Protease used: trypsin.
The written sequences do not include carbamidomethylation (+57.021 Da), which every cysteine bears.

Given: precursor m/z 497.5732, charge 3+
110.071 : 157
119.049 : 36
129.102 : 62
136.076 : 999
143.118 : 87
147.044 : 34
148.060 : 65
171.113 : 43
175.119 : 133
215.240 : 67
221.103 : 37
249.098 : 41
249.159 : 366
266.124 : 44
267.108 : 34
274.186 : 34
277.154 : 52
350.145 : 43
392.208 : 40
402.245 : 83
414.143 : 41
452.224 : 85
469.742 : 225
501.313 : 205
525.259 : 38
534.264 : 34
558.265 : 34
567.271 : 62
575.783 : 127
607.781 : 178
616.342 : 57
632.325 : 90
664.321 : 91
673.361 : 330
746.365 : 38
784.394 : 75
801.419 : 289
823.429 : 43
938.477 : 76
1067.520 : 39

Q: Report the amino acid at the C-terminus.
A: Arginine (R).

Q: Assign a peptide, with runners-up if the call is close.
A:
1. YIM[Oxidation]EHQGDVQVR [0.99]

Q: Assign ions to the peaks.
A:
mz,ion
110.071,immonium H
136.076,immonium Y
175.119,y1+
249.098,int EH-H2O
249.159,a2+
266.124,int HQ
267.108,int EH
274.186,y2+
277.154,b2+
392.208,y7-H2O++
402.245,y3+
414.143,int M[Oxidation]EH
469.742,y8++
501.313,y4+
525.259,y9-H2O++
534.264,y9++
575.783,y10-CH4SO++
607.781,y10++
616.342,y5+
632.325,y11-CH4SO++
664.321,y11++
673.361,y6+
784.394,y7-NH3+
801.419,y7+
938.477,y8+
1067.520,y9+

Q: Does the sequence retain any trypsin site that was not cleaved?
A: None.

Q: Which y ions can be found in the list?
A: y1, y2, y3, y4, y5, y6, y7, y8, y9, y10 and y11.

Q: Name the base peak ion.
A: That peak, m/z 136.076, is immonium Y: the immonium ion of tyrosine.

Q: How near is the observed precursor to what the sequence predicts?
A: Error -0.4 ppm vs. calculated m/z 497.5734.